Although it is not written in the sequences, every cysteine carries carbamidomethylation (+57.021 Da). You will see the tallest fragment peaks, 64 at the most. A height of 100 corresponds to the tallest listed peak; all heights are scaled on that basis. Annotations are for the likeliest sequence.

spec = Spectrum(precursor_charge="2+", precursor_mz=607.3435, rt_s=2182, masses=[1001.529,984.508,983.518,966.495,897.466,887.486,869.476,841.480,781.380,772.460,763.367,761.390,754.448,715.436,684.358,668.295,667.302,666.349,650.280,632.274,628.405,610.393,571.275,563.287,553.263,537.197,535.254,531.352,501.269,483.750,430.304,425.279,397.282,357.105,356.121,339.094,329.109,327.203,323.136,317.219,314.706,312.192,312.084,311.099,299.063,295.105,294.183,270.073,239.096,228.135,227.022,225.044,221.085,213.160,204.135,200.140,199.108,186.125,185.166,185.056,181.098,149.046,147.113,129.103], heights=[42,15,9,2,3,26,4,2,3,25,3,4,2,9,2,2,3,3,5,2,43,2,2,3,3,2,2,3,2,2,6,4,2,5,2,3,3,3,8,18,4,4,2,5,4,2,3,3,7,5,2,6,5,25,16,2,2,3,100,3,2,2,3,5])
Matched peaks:
185.166 a2
628.405 y6
1001.529 y10
887.486 y9
772.460 y8
213.160 b2
317.219 y3
204.135 y2
984.508 y10-NH3
715.436 y7
983.518 y10-H2O
430.304 y4
228.135 IN internal
129.103 y1-H2O
869.476 y9-H2O
312.192 PTI internal
314.706 y6²⁺
425.279 PTIL internal
147.113 y1
897.466 b9
531.352 y5
327.203 b3
186.125 y2-H2O
294.183 PTI-H2O internal
754.448 y8-H2O
181.098 PT-H2O internal
610.393 y6-H2O
199.108 PT internal
200.140 IN-CO internal
501.269 y10²⁺
Candidate: VINN(+0.98)GSPTILGK
Confidence: 99%
Modifications: deamidation on N4 | Calculated monoisotopic mass: 1212.6714 Da | Share of listed intensity explained: 78% | Stretches of unproven order: V1-I2

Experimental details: The material is from Homo sapiens. How were the ions fragmented? By HCD.